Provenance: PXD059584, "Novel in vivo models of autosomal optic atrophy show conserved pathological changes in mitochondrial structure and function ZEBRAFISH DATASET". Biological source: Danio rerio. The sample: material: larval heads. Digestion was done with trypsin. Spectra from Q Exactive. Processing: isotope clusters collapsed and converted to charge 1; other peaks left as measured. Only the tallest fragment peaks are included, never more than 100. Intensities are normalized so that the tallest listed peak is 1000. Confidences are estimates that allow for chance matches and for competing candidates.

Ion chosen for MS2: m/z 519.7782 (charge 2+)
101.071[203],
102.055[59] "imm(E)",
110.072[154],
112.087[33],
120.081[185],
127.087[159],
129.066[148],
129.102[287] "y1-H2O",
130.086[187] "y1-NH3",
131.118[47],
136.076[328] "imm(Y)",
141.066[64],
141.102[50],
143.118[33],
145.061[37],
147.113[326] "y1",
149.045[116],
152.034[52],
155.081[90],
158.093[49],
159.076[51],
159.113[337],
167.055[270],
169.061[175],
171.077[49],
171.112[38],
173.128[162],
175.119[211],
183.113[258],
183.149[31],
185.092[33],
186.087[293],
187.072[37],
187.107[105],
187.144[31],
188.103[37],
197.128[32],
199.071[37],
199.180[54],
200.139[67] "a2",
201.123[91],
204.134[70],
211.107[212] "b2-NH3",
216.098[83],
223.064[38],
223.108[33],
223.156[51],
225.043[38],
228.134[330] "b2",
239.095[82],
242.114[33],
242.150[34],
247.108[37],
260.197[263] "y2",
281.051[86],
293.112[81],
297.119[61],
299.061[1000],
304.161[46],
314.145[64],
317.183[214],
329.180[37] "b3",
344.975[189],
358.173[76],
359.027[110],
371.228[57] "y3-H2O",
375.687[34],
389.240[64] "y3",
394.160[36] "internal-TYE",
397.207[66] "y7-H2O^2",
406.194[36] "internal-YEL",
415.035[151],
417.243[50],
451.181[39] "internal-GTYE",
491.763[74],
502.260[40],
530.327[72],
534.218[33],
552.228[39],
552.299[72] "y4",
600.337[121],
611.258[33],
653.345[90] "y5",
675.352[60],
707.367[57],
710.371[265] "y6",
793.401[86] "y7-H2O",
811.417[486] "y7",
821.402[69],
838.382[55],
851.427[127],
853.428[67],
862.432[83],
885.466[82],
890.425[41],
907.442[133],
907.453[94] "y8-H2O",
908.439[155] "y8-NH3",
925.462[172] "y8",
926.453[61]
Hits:
- LNTGTYELK, 0.99
Molecular formula: C46H75N11O16
Calculated monoisotopic mass: 1037.5393 Da
Precursor mass error: +2.4 ppm
Matched intensity: 33%
Observed mass: 1037.542 Da
Order not fixed by the main ion series: none